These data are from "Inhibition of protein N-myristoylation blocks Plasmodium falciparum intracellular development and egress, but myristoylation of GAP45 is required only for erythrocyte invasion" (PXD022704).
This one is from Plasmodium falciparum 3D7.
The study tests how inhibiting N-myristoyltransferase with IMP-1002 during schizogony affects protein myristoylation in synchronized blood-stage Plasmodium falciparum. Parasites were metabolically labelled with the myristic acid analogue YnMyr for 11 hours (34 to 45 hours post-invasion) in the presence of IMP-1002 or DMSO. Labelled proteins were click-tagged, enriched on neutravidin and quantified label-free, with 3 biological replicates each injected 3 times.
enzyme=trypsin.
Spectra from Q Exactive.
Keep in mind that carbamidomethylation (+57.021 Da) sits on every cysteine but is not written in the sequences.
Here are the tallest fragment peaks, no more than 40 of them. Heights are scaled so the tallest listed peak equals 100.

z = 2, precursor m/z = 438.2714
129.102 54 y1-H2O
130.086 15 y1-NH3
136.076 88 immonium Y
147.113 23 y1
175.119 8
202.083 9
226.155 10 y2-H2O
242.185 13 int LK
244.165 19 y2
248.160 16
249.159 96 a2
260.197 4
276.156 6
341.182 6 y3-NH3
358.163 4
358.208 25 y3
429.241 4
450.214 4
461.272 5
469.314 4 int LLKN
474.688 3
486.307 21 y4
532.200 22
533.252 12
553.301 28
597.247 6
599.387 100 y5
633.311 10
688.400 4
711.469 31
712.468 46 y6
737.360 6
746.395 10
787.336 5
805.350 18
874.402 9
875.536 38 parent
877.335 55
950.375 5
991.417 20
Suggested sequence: YLLKNPK (99%)
PTMs: none
Formula: C42H70N10O10
Calculated mass: 874.5276 Da
Mass error: +0.7 ppm
Organism: Plasmodium falciparum
Order not shown by the fragments: none